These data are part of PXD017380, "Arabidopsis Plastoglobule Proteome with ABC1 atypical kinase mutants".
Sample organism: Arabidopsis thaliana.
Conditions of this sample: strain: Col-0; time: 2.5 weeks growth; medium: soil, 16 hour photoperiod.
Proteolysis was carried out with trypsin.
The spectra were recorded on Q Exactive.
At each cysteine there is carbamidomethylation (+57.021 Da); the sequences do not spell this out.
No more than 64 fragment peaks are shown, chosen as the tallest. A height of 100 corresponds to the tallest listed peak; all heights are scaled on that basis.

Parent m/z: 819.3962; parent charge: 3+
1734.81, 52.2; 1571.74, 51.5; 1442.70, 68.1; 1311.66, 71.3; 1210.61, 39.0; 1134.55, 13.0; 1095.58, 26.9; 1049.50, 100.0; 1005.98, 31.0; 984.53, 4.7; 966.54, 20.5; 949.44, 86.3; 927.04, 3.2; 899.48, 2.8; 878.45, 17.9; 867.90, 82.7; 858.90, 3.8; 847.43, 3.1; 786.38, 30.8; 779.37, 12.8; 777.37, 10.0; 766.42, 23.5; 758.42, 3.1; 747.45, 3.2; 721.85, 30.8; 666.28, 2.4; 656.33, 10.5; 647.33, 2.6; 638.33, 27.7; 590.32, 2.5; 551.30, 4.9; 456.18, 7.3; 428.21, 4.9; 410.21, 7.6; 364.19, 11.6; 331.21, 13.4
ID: STGISLYYEMTDESLKSFTGAR
Match probability: 0.99
Close rivals: none
PTMs: none
Calculated monoisotopic mass: 2455.1577 Da
Error: +3.7 ppm
Protein match: Elongation factor 2 (LOS1, Q9ASR1)
Residues: 72-93
Species: Arabidopsis thaliana
Measured neutral mass: 2455.167 Da
Residues whose order the peaks leave open: S1-T2, G3-I4, S14-L15, F18-R22
Identified fragments:
m/z 1049.50: y18++
m/z 949.44: y16++
m/z 867.90: y15++
m/z 1311.66: y12
m/z 1442.70: y13
m/z 1734.81: y15
m/z 1571.74: y14
m/z 1210.61: y11
m/z 1005.98: y17++
m/z 786.38: y14++
m/z 721.85: y13++
m/z 638.33: y6
m/z 1095.58: y10
m/z 766.42: y7
m/z 966.54: y9
m/z 1134.55: y20++
m/z 364.19: internal-SLY
m/z 656.33: y12++
m/z 777.37: y14-H2O++
m/z 456.18: internal-YYE
m/z 428.21: b5-H2O
m/z 551.30: y5
m/z 858.90: y15-H2O++
m/z 647.33: y12-H2O++